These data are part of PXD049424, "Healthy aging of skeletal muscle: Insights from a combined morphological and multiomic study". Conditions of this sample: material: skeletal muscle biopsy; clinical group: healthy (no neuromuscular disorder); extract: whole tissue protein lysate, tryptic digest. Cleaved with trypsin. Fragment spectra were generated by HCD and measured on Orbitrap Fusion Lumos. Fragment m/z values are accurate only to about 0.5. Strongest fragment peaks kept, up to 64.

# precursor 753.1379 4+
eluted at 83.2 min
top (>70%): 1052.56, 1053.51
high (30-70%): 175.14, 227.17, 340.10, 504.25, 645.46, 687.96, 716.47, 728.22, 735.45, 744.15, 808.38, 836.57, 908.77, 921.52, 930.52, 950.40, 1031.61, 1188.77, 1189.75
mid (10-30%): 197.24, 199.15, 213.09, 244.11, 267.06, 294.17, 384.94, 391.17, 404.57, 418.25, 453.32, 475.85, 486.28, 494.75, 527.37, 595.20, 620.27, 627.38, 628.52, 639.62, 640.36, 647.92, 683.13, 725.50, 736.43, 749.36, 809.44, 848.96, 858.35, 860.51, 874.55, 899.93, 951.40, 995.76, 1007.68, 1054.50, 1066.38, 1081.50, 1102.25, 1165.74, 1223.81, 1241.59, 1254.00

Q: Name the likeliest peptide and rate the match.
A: FDKIEDMAMLTFLHEPAVLYNLKDR (very strong)

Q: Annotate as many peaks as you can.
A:
y1 175.14
b3 391.17
y3 418.25
b8^2 475.85
b4-H2O 486.28
b4 504.25
y5-H2O 627.38
y5 645.46
y12^2 728.22
y6 808.38
y6 M+1 809.44
y14-H2O^2 848.96
y14^2 858.35
y15^2 908.77
y7 921.52
b8 950.40
b8 M+1 951.40
b17^2 995.76
y18^2 1066.38
b9 1081.50
y10 1188.77
y21^2 1254.00

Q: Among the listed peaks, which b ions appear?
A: b3, b4, b8, b9 and b17.

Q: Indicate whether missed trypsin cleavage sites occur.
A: Yes: after K3 and K23 (2 in all).

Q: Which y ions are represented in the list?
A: y1, y3, y5, y6, y7, y10, y12, y14, y15, y18 and y21.

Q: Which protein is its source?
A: Myosin-7 (MYH7, P12883), residues 84 to 108.